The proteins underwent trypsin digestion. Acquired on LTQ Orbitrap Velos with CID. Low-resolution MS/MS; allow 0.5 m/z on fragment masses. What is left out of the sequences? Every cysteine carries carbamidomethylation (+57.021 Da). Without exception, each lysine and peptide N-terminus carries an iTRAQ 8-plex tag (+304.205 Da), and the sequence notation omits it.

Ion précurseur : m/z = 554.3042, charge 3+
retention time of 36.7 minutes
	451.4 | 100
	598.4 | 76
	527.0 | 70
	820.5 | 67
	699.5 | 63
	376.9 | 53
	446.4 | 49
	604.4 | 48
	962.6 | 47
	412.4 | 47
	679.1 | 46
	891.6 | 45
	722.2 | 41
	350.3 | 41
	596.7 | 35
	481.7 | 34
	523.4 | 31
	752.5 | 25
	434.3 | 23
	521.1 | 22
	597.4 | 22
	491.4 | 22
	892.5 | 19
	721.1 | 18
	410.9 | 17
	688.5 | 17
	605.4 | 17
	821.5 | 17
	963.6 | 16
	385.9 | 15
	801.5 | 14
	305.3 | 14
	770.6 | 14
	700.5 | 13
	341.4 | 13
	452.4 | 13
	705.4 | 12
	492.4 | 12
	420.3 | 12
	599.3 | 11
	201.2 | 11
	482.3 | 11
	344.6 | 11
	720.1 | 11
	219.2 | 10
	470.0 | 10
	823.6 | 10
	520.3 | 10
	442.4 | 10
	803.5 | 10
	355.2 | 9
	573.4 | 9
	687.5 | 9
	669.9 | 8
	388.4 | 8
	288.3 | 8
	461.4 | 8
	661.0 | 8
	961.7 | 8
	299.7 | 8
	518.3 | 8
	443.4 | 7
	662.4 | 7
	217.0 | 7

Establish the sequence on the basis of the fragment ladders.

The precursor ion at m/z 554.3042 carries charge 3+, so its neutral mass is 1659.891 Da.

Start at 19.018 (water plus a proton) and follow the y series from the C-terminus:
y1 451.4: +432.4 = K(+304.21)
y2 598.4: +147.0 = tentatively F, or M(+15.99)
y3 699.5: +101.1 = T
y4 770.6: +71.1 = A
Final y -> MH+: 890.3 = residues not identified by this step

b series (read from the N-terminus; start 1.007, a proton):
b1 434.3: +433.3 = E with the terminal +304.21
b2 491.4: +57.1 = G
b3 604.4: +113.0 = L/I
b4 705.4: +101.0 = T
b5 820.5: +115.1 = D
b6 891.6: +71.1 = A
b7 962.6: +71.0 = A
The gap from the last b ion to the whole peptide (MH+, less water) is 680.3, which corresponds to residues not identified by this step

So far the sequence reads EGLTDAAT[147.0 Da]K, with masses in place of the unread parts. Read L as L or I.

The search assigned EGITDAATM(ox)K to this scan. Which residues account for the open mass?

M(ox) accounts for the 147.0 gap (calc. 147.035).
The whole peptide comes to 1659.896 Da, against 1659.891 measured.

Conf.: very high, 99%
Assignments: 299.7 is y2++ | 350.3 is y3++ | 385.9 is y4++ | 410.9 is b5++ | 434.3 is b1+ | 446.4 is b6++ | 451.4 is y1+ | 452.4 is y1+ 13C | 470.0 is y6-H2O++ | 481.7 is b7++ | 491.4 is b2+ | 523.4 is b8-H2O++ | 598.4 is y2+ | 599.3 is y2+ 13C | 604.4 is b3+ | 605.4 is b3+ 13C | 687.5 is b4-H2O+ | 699.5 is y3+ | 700.5 is y3+ 13C | 705.4 is b4+ | 752.5 is y4-H2O+ | 770.6 is y4+ | 820.5 is b5+ | 821.5 is b5+ 13C | 891.6 is b6+ | 892.5 is b6+ 13C | 962.6 is b7+ | 963.6 is b7+ 13C